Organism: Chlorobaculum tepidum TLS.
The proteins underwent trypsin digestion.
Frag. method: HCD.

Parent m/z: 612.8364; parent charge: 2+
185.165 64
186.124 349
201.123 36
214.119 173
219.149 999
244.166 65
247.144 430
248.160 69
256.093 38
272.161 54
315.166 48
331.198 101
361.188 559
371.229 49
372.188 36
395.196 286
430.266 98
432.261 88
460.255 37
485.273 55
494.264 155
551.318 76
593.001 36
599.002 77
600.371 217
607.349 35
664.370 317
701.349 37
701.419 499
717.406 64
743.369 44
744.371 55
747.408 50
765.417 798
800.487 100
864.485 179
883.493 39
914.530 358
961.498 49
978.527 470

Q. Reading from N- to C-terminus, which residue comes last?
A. K, lysine.

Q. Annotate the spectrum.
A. 248.16 y2, 395.20 y3, 494.26 y4, 607.35 y5, 664.37 y6, 765.42 y7, 864.49 y8, 978.53 y9, 247.14 b2, 361.19 b3, 460.26 b4, 331.20 y3-CH4SO, 430.27 y4-CH4SO, 600.37 y6-CH4SO, 701.42 y7-CH4SO, 747.41 y7-H2O, 800.49 y8-CH4SO, 914.53 y9-CH4SO, 961.50 y9-NH3, 219.15 a2, 432.26 a4, 186.12 int. VN-CO, 201.12 int. VT, 214.12 int. VN, 272.16 int. TGL, 315.17 int. NVT, 371.23 int. VTGL, 372.19 int. NVTG

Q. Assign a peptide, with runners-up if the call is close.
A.
- FVNVTGLVM(+15.99)TK - confident, 99%

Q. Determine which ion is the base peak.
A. The ion at m/z 219.149 is a2, corresponding to the first 2 residues (FV), charge 1+, minus CO.

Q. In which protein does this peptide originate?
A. Signal recognition particle receptor FtsY (ftsY, Q8KFX0), residues 256 to 266.

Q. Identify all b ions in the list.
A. b2, b3 and b4.

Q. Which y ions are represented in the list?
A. y2, y3, y4, y5, y6, y7, y8 and y9.